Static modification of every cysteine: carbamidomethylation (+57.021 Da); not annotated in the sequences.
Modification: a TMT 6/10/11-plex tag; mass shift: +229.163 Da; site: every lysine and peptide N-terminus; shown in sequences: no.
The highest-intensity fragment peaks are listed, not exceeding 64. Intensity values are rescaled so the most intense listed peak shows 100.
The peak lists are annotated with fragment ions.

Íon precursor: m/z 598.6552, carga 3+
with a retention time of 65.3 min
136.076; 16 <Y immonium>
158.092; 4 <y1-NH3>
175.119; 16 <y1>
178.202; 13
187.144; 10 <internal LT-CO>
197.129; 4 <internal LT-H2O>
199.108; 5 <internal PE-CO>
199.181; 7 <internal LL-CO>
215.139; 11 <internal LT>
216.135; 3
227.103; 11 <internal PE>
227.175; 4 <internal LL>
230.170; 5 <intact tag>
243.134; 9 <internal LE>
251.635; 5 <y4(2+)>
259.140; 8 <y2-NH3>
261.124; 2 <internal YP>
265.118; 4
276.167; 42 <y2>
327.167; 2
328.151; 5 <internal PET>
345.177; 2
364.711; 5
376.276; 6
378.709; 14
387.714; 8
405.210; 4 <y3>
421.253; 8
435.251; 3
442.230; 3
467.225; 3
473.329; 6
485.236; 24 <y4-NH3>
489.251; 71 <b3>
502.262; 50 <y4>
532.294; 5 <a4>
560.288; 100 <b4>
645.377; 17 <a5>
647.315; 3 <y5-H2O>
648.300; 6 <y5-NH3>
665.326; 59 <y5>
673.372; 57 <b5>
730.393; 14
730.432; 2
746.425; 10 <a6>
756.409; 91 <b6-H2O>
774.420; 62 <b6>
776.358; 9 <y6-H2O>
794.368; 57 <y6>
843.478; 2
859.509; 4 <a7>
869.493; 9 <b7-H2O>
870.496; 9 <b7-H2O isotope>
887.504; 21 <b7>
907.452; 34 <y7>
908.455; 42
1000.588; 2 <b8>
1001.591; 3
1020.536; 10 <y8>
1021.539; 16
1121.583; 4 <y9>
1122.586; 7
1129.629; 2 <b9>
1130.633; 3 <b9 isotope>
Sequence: GSDALTLLEYPETR
Conf.: 99%
Calculated monoisotopic mass: 1792.9410 Da
Precursor error: +1.6 ppm
Share of listed intensity explained: 84%
Cleavages seen: 11 of 13
Protein's organism: Mus musculus
Neutral mass: 1792.944 Da

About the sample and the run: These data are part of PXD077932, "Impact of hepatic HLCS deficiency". This one is from Mus musculus. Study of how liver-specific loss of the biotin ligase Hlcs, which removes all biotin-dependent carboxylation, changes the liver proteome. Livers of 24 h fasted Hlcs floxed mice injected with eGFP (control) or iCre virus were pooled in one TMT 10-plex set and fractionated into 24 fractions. Sample details: run type: fraction series; material: liver; genotype: Hlcs floxed; time: 24 h fasted; tmt mix: eGFP-injected control and iCre-injected Hlcs liver knockout; fraction: 15. The digesting enzyme was trypsin. Run on Orbitrap Fusion Lumos, fragmented with HCD.